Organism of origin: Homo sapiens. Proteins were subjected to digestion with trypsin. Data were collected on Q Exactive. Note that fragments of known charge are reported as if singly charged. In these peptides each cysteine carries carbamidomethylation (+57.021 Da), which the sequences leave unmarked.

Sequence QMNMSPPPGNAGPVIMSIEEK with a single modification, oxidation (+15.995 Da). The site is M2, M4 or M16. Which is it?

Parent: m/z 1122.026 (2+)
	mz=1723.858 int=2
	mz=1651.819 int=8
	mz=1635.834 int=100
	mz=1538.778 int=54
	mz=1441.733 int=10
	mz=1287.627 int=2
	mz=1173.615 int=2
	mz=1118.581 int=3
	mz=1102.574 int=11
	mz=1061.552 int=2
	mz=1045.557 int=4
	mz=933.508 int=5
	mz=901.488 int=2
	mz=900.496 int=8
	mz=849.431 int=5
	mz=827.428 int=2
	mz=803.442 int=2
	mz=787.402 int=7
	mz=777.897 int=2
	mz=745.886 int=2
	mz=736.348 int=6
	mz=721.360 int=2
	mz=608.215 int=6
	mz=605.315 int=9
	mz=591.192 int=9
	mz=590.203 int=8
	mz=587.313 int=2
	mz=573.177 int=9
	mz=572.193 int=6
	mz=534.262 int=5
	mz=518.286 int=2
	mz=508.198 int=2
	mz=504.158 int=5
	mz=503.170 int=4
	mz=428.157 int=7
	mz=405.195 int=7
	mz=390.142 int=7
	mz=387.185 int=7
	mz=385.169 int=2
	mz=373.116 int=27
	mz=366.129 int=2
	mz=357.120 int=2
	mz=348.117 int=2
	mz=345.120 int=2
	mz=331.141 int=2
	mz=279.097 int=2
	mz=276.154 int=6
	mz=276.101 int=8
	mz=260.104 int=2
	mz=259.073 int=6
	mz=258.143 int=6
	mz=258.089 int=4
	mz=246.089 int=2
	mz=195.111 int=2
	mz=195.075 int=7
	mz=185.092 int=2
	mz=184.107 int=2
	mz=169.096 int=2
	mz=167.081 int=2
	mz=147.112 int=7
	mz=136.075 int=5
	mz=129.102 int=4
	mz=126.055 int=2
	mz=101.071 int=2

b2 at 276.101 and b3 at 390.142 can be matched with the modification on M2, but not with it on M4. The site that agrees with y10 at 1102.574, y15 at 1538.778 and y16 at 1635.834 is M2 and not M16. With the modification at M2, the peptide reads QM[Oxidation]NMSPPPGNAGPVIMSIEEK.

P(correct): 99%
Matched peaks: 147.112 is y1 | 276.154 is y2 | 405.195 is y3 | 518.286 is y4 | 605.315 is y5 | 736.348 is y6 | 849.431 is y7 | 1045.557 is y9 | 1102.574 is y10 | 1173.615 is y11 | 587.313 is y11++ | 1441.733 is y14 | 721.360 is y14++ | 1538.778 is y15 | 1635.834 is y16 | 276.101 is b2 | 390.142 is b3 | 608.215 is b5 | 129.102 is y1-H2O | 258.143 is y2-H2O | 387.185 is y3-H2O | 258.089 is b2-H2O | 259.073 is b2-NH3 | 373.116 is b3-NH3 | 503.170 is b4-H2O | 504.158 is b4-NH3 | 590.203 is b5-H2O | 591.192 is b5-NH3 | 101.071 is a1 | 167.081 is int SP-H2O | 185.092 is int SP | 195.111 is int PP | 246.089 is int NM | 534.262 is int PPPGNA